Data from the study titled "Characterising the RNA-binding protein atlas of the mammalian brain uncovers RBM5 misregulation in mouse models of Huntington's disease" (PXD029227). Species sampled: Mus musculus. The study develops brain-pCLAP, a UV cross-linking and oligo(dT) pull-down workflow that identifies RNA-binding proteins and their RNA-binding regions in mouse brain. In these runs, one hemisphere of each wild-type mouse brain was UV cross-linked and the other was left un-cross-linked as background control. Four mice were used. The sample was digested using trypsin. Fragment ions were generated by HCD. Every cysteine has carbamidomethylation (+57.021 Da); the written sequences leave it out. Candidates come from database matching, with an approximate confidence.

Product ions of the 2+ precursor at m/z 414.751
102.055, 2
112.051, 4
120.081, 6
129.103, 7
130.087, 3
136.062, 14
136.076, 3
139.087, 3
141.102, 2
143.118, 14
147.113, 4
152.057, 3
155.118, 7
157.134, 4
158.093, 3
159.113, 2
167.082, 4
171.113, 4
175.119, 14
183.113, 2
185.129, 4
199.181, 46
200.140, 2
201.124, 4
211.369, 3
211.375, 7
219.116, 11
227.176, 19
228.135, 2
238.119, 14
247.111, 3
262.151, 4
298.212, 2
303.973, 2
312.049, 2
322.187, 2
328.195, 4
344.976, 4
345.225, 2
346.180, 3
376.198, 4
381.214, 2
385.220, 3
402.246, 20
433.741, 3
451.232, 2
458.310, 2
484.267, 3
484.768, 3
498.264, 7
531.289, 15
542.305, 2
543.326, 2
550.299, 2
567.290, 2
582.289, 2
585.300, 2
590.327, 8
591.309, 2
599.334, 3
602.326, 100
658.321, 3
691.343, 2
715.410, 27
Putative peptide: ILAEGGIR (prob. 99%)
Elemental formula: C36H65N11O11
Intensity explained: 62%
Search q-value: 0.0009
Ions assigned: immonium E 102.055, int GI-CO 143.118, int LA-CO 157.134, y1-NH3 158.093, int GI 171.113, y1 175.119, int LA 185.129, a2 199.181, b2 227.176, int GGI 228.135, b3 298.212, y3-NH3 328.195, y3 345.225, y4-NH3 385.220, y4 402.246, y5 531.289, y6-NH3 585.300, y6 602.326, y7 715.410